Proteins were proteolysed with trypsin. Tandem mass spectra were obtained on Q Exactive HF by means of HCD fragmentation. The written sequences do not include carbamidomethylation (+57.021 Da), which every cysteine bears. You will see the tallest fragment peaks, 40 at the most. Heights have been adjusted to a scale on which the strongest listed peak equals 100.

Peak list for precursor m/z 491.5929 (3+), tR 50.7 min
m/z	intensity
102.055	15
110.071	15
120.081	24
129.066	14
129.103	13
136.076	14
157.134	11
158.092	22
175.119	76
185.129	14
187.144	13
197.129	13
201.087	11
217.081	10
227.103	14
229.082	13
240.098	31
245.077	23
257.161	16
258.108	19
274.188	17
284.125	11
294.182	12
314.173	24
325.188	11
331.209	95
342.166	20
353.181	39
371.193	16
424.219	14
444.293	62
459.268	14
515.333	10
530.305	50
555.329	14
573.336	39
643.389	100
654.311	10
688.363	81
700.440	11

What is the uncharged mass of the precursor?
Neutral mass = 3 × (m/z − 1.00728) = 1471.757 Da.

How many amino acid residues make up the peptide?
13 residues.

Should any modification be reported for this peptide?
None.

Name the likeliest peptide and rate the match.
1. EQLAETLDEIGVR, probability 99%

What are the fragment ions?
a1 at 102.055, LA-CO internal at 157.134, y1-NH3 at 158.092, y1 at 175.119, LA internal at 185.129, AE internal at 201.087, DE-CO internal at 217.081, b2-H2O at 240.098, DE internal at 245.077, y2-NH3 at 257.161, b2 at 258.108, y2 at 274.188, LAE internal at 314.173, y3 at 331.209, b3-H2O at 353.181, b3 at 371.193, b4-H2O at 424.219, y4 at 444.293, y5-H2O at 555.329, y5 at 573.336, b6-H2O at 654.311, y6 at 688.363

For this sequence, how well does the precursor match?
A theoretical m/z of 491.5912 puts the error at +3.4 ppm.

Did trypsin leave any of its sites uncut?
None.